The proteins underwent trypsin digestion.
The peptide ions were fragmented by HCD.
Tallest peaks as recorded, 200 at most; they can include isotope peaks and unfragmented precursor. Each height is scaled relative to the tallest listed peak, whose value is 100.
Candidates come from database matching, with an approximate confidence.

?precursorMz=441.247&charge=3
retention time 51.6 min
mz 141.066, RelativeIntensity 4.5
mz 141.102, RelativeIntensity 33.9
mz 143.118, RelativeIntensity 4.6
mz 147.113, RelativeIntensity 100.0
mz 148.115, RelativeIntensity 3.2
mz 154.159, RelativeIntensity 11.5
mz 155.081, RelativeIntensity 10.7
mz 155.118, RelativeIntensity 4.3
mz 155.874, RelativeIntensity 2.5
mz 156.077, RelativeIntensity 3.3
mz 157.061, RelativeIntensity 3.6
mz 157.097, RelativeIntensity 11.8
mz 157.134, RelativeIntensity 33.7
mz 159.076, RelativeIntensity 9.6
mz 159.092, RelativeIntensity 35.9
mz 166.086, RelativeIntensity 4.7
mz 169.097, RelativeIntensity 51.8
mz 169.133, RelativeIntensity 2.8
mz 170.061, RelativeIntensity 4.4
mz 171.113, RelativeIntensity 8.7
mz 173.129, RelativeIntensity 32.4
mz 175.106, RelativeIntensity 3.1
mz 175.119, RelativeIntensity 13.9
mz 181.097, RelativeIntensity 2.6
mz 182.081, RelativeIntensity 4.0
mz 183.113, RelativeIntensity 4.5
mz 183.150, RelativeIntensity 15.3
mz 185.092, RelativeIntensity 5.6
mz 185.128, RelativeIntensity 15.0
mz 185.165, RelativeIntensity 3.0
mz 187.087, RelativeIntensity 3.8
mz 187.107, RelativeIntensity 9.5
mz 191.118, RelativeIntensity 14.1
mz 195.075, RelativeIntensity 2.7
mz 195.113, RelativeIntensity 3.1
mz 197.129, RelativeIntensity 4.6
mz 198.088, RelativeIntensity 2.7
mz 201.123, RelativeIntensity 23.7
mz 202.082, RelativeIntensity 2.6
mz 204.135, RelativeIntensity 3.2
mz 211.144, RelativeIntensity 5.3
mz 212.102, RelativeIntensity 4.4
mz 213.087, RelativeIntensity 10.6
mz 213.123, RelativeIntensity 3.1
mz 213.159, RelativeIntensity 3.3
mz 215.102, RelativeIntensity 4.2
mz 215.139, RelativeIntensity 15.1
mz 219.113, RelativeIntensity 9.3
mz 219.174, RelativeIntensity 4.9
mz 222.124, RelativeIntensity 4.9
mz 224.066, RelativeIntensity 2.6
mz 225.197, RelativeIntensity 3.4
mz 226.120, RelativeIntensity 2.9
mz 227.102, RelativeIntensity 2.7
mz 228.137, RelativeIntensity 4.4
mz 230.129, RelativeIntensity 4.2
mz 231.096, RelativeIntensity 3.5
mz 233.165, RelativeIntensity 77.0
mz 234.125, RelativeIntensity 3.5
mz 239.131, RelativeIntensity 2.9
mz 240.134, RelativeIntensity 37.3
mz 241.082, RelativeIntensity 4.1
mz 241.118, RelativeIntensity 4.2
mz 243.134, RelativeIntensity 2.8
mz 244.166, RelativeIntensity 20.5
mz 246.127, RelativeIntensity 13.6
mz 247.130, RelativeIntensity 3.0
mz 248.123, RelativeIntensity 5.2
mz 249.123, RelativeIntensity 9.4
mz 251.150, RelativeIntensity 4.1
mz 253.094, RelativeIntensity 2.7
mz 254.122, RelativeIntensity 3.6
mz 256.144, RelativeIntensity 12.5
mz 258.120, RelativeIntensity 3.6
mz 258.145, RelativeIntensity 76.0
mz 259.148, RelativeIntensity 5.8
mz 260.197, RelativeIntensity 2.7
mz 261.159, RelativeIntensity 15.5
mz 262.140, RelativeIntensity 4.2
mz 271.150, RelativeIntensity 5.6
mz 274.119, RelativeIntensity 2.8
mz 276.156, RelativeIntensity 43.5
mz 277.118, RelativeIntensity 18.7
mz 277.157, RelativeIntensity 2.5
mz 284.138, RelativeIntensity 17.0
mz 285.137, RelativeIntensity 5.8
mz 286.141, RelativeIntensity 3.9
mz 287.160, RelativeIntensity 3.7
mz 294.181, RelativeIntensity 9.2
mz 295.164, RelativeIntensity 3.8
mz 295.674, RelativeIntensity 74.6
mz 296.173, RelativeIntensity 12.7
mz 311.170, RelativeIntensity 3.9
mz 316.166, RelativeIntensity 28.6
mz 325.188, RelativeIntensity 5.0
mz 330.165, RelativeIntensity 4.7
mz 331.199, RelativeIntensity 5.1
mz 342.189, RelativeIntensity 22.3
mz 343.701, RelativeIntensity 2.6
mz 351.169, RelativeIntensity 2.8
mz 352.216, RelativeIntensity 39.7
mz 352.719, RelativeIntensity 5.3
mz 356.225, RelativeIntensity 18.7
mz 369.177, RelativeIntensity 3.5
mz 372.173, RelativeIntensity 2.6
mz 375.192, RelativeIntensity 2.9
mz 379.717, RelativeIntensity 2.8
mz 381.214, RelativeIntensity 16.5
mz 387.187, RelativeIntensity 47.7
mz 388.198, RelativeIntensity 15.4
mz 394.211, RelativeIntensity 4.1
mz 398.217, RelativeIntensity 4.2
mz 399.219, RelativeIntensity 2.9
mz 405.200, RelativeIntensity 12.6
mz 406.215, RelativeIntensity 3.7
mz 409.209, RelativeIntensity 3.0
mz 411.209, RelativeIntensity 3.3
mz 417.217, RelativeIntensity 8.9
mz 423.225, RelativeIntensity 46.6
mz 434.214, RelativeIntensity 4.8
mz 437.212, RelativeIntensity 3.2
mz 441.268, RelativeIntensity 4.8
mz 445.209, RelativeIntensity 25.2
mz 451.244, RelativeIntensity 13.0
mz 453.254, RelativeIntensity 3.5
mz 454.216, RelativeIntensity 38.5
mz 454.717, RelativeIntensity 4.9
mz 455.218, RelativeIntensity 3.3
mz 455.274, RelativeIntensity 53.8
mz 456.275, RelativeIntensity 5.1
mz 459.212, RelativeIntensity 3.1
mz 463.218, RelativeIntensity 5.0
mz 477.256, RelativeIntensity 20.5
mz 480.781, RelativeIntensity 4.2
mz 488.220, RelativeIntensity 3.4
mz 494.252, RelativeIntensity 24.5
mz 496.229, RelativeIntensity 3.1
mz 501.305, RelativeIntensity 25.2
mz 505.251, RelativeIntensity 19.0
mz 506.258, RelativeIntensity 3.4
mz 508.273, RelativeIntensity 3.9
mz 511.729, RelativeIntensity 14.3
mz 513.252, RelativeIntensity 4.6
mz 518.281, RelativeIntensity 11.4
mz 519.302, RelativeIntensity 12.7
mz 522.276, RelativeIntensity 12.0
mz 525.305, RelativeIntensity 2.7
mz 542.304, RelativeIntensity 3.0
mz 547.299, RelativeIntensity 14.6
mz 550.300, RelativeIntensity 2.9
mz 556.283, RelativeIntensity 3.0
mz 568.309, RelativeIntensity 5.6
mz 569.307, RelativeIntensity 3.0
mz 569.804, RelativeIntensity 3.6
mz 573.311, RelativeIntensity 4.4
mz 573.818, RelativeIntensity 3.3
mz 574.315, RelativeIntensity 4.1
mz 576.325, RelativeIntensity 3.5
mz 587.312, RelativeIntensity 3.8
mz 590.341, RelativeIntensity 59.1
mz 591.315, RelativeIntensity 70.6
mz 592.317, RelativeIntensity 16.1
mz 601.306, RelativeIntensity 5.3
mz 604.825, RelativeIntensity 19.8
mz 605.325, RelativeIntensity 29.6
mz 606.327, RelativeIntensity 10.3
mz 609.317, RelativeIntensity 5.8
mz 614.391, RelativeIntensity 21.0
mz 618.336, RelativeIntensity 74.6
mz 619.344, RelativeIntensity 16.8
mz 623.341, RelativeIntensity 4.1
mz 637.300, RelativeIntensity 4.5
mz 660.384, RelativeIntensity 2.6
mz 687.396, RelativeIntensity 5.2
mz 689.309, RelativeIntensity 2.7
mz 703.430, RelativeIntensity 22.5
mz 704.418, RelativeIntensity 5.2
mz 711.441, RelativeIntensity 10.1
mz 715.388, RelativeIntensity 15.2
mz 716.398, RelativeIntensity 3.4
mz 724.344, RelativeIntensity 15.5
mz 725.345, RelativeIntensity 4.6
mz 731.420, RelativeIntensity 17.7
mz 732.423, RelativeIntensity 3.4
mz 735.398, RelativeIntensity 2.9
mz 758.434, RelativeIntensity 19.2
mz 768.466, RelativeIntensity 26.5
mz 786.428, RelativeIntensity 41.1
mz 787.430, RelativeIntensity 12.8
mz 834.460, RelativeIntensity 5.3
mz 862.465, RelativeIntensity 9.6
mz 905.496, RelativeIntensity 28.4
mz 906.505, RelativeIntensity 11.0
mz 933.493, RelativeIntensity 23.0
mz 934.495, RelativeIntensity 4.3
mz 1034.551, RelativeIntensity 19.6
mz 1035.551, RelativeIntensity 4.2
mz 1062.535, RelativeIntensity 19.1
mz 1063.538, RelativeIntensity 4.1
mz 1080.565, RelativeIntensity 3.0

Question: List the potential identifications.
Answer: IANRYLPAFEK - high, 99%

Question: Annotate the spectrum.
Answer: [(147.113, "y1+"), (148.115, "y1+ isotope"), (157.134, "a2+"), (185.128, "b2+"), (228.137, "b4++"), (258.145, "y2-H2O+"), (259.148, "y2-H2O+ isotope"), (276.156, "y2+"), (277.157, "y2+ isotope"), (316.166, "PAF internal"), (342.189, "ANR internal"), (343.701, "y6-H2O++"), (423.225, "y3+"), (434.214, "NRY internal"), (445.209, "PAFE internal"), (455.274, "b4+"), (456.275, "b4+ isotope"), (505.251, "ANRY internal"), (506.258, "ANRY internal isotope"), (547.299, "NRYL internal"), (590.341, "a5+"), (591.315, "y5+"), (592.317, "y5+ isotope"), (601.306, "b5-NH3+"), (604.825, "y10++"), (605.325, "y10++ isotope"), (618.336, "b5+"), (619.344, "b5+ isotope"), (703.430, "a6+"), (731.420, "b6+"), (732.423, "b6+ isotope")]

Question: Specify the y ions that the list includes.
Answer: y1, y2, y3, y5 and y10.

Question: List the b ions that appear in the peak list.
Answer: b2, b4, b5 and b6.